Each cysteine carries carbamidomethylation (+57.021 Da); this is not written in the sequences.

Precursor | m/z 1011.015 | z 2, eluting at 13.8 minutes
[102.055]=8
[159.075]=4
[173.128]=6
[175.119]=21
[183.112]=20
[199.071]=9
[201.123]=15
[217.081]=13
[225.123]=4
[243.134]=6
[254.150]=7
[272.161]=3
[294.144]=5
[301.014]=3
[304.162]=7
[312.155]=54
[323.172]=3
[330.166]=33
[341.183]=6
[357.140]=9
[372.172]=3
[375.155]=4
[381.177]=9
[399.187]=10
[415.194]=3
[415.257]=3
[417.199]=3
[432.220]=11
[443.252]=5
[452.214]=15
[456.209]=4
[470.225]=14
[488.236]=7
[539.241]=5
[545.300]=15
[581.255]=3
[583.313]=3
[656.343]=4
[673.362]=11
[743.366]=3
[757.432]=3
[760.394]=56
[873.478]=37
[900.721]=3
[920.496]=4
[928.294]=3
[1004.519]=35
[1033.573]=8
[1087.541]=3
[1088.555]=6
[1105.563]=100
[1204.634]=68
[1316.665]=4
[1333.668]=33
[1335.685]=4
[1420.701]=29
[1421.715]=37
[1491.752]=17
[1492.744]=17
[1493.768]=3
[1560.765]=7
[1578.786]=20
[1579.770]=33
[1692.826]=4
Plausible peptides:
* LSELSASEVTMLSQLQER (confidence 99%)
Calculated monoisotopic mass: 2020.0147 Da
Backbone bonds with an ion: 16 of 17
Order taken from the database: L1-S2
Assigned peaks: 102.06 (imm E); 159.08 (internal SA); 173.13 (a2); 175.12 (y1); 183.11 (b2-H2O); 199.07 (internal SE-H2O); 201.12 (b2); 217.08 (internal SE); 225.12 (internal EL-H2O); 243.13 (internal EL); 254.15 (internal LSA-H2O); 272.16 (internal LSA); 304.16 (y2); 312.16 (b3-H2O); 330.17 (b3); 415.19 (y3-NH3); 415.26 (a4); 417.20 (internal SELS); 432.22 (y3); 443.25 (b4); 545.30 (y4); 583.31 (b6-H2O); 673.36 (y5); 743.37 (y6-NH3); 760.39 (y6); 873.48 (y7); 1004.52 (y8); 1105.56 (y9); 1204.63 (y10); 1333.67 (y11); 1420.70 (y12); 1421.72 (y12 M+1); 1491.75 (y13); 1492.74 (y13 M+1); 1560.77 (y14-H2O); 1578.79 (y14)

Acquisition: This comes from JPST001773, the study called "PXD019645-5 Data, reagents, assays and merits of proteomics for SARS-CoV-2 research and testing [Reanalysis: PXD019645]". Digested with trypsin. What were the spectra measured on? Orbitrap Fusion Lumos.